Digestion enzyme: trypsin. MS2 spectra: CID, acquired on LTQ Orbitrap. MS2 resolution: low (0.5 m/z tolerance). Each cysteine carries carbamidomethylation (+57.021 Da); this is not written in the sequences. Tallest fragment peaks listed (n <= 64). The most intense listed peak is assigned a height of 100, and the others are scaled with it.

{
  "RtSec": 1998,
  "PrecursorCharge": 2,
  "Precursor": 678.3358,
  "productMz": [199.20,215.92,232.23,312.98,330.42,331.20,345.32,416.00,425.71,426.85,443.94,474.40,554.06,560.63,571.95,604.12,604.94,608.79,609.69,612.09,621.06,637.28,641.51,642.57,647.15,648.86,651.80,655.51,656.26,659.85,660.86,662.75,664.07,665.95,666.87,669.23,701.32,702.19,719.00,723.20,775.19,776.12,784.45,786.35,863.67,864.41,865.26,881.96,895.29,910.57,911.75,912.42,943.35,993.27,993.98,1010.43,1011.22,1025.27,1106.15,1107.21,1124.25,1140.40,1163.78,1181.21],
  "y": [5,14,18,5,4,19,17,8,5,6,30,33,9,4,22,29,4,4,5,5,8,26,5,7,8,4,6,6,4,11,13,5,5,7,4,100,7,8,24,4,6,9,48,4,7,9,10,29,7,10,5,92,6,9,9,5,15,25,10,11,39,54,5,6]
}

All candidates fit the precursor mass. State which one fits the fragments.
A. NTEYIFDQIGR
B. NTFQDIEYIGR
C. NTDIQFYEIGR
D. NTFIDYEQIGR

C

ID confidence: 99%
Interpreted peaks: 215.92 b2; 312.98 b3-18; 331.20 b3; 416.00 a4; 426.85 b4-17; 443.94 b4; 474.40 y4; 554.06 b5-18; 571.95 b5; 621.06 y10^2+; 637.28 y5; 669.23 precursor-18^2+; 701.32 b6-18; 702.19 b6-17; 719.00 b6; 784.45 y6; 865.26 b7-17; 895.29 y7-17; 912.42 y7; 993.27 b8-18; 1011.22 b8; 1025.27 y8; 1107.21 b9-17; 1124.25 b9; 1140.40 y9; 1181.21 b10